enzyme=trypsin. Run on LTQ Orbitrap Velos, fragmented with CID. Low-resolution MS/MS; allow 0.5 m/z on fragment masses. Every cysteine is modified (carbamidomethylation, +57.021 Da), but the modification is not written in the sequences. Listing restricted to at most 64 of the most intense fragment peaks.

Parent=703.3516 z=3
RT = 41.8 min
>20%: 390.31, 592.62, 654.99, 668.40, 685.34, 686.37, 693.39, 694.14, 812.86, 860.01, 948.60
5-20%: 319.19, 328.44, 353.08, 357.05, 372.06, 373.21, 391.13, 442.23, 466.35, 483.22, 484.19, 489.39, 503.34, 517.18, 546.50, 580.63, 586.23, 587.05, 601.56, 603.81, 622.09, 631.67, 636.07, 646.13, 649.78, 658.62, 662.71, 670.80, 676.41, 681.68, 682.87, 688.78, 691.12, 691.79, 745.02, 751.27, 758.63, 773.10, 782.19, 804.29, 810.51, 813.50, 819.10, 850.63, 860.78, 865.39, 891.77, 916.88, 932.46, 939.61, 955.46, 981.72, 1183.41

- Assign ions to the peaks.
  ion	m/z
y3	390.31
y4	489.39
y5	546.50
y6	693.39
y8	955.46
y10	1183.41
y10²⁺	592.62
y12²⁺	685.34
y15²⁺	812.86
y17²⁺	891.77
y18²⁺	948.60
b5	484.19
b7	668.40
b15²⁺	782.19
b16²⁺	810.51
b17²⁺	860.01
b19²⁺	981.72
y3-NH3	373.21
y18-H2O²⁺	939.61
b5-H2O	466.35
b15-H2O²⁺	773.10
y3 13C	391.13

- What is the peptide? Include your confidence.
  #1 VIISAPSADAPMYVM[Oxidation]GVNEK, 98%

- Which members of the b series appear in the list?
  b5, b7, b15, b16, b17 and b19.